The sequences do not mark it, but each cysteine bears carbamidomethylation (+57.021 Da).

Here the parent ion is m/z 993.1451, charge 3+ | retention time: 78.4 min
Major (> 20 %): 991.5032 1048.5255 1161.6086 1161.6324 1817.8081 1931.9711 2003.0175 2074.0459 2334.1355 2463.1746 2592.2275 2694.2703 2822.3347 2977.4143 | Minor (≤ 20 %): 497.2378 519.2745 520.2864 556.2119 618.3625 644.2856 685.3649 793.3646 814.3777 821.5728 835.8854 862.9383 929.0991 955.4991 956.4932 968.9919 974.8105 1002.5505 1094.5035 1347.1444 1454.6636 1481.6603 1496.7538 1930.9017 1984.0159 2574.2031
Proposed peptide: GVGATEEEMAAAQHVTSFLGGGSATVVSEGK (90%)
PTMs: none
Molecular formula: C125H201N35O47S
Monoisotopic mass: 2976.4135 Da
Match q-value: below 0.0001
Protein: Macrophage-capping protein (LOC115192329, A0A673XMD9)
Location: 550-580
Observed mass: 2976.413 Da
Fragment assignments: 497.24 (b6-H2O), 519.27 (y5), 644.29 (b7), 991.50 (y11), 1048.53 (y12), 1094.50 (b23²⁺), 1161.61 (y13), 1347.14 (y27²⁺), 1481.66 (b15), 1496.75 (y16), 1931.97 (y20), 2003.02 (y21), 2074.05 (y22), 2334.14 (y24), 2463.17 (y25), 2574.20 (y26-H2O), 2592.23 (y26), 2977.41 (precursor)

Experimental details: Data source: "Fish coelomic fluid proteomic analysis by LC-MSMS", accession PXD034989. Proteins were cut into peptides with trypsin. MS/MS acquired on timsTOF Pro.